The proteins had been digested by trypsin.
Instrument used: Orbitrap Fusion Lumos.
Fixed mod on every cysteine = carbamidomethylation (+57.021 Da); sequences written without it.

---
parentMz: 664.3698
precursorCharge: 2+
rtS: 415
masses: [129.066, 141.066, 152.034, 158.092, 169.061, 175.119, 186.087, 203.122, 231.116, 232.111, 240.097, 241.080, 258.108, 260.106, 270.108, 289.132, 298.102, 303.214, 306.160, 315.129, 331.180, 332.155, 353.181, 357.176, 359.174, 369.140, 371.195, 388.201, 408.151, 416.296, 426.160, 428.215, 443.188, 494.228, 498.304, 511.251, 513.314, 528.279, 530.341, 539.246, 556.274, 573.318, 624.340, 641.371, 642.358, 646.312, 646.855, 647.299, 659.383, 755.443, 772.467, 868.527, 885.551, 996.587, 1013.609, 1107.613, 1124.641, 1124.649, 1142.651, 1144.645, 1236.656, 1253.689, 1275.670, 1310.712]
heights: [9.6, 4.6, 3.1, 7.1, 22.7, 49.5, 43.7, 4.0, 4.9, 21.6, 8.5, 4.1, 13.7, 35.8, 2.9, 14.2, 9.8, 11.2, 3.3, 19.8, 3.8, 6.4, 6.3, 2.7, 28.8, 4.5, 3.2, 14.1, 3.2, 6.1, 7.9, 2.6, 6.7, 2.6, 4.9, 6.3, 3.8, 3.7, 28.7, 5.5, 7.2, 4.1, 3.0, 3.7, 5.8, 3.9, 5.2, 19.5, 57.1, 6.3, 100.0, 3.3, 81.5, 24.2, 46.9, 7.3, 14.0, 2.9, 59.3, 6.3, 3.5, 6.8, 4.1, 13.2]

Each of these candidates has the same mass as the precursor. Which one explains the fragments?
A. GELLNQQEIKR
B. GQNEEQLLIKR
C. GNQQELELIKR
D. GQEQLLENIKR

Chosen: D (GQEQLLENIKR). Matched fragment ions of the b and y series: 3 for A, 5 for B, 3 for C and 13 for D.

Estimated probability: 99%
Peak identities: y1 at 175.119 | y2 at 303.214 | y3 at 416.296 | y4 at 530.341 | y5 at 659.383 | y6 at 772.467 | y7 at 885.551 | y8 at 1013.609 | y9 at 1142.651 | b2 at 186.087 | b3 at 315.129 | b4 at 443.188 | b5 at 556.274 | y4-NH3 at 513.314 | y5-H2O at 641.371 | y5-NH3 at 642.358 | y6-NH3 at 755.443 | y7-NH3 at 868.527 | y8-NH3 at 996.587 | y8-H2O^2 at 498.304 | y9-H2O at 1124.641 | y10-NH3 at 1253.689 | b2-NH3 at 169.061 | b3-NH3 at 298.102 | b4-NH3 at 426.160 | b5-NH3 at 539.246 | a2 at 158.092 | a5 at 528.279 | int. QE-H2O at 240.097 | int. QE at 258.108 | int. EQL-H2O at 353.181 | int. LEN at 357.176 | int. EQL at 371.195